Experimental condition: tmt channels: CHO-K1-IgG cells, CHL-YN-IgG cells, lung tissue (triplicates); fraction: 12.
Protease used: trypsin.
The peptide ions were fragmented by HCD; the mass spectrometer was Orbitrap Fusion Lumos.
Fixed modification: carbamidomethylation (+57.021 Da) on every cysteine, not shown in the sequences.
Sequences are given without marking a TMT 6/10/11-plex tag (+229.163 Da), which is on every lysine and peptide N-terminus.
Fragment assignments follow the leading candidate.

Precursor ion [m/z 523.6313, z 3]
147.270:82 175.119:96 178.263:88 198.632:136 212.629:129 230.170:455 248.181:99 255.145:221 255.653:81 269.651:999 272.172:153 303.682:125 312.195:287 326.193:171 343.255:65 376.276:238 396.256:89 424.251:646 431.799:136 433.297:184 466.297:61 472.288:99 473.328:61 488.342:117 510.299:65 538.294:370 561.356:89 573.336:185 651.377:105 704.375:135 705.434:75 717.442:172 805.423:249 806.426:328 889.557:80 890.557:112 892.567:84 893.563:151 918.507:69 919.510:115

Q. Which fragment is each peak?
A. 175.119 [y1 +R], 272.172 [y2 +P], 472.288 [y4 +TV], 573.336 [y5 +T], 704.375 [y6 +M], 805.423 [y7 +T], 918.507 [y8 +L], 424.251 [b2 +GH], 212.629 [b2²⁺], 538.294 [b3 +N], 269.651 [b3²⁺], 651.377 [b4 +L], 326.193 [b4²⁺], 255.145 [y2-NH3], 396.256 [a2], 510.299 [a3], 230.170 [cleaved tag]

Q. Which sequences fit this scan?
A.
- GHNLLTMTTVPR: firm

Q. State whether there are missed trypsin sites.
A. No.

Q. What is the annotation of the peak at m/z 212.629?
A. Peak m/z 212.629 -> b2²⁺: the first 2 residues (GH), charge 2+.

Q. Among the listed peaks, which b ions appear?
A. b2, b3 and b4.

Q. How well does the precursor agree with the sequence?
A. From the calculated m/z, 523.6309, an error of +0.8 ppm follows.